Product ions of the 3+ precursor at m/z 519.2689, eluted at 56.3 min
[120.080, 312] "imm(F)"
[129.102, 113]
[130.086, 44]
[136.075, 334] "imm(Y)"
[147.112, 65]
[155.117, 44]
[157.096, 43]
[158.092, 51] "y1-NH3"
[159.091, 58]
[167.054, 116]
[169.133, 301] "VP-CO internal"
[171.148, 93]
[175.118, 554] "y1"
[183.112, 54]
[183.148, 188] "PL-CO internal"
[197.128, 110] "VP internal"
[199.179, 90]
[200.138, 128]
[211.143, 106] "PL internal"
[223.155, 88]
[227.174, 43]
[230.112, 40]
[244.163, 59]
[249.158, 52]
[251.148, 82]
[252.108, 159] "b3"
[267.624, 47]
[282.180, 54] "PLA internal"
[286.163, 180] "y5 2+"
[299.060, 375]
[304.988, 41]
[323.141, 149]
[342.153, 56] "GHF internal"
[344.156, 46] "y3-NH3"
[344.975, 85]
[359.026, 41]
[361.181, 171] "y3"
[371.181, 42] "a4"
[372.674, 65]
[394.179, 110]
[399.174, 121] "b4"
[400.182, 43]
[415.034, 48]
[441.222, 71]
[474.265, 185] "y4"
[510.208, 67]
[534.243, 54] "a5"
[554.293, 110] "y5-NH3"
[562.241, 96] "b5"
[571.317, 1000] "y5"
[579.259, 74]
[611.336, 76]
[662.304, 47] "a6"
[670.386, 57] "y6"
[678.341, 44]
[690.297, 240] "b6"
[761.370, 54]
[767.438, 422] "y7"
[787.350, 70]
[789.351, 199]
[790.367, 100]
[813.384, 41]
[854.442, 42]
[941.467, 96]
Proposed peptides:
#1 GGHFYQVPVPLADR: high, 99%
Intensity explained: 61%
Backbone bonds with an ion: 10 of 13
Protein match: Small ribosomal subunit protein uS7m (Mrps7, Q80X85)
Position in protein: 164-177
Organism: Mus musculus
Precursor neutral mass: 1554.785 Da
Order taken from the database: G1-H3, A12-D13

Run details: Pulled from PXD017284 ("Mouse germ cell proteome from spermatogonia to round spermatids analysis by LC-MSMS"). Organism: Mus musculus. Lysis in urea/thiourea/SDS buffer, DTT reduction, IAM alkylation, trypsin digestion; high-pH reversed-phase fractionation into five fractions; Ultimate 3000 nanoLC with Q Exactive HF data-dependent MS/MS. The sample: material: male germ cells; fraction: fraction 4. Protease used: trypsin. Recorded with HCD fragmentation (instrument: Q Exactive HF).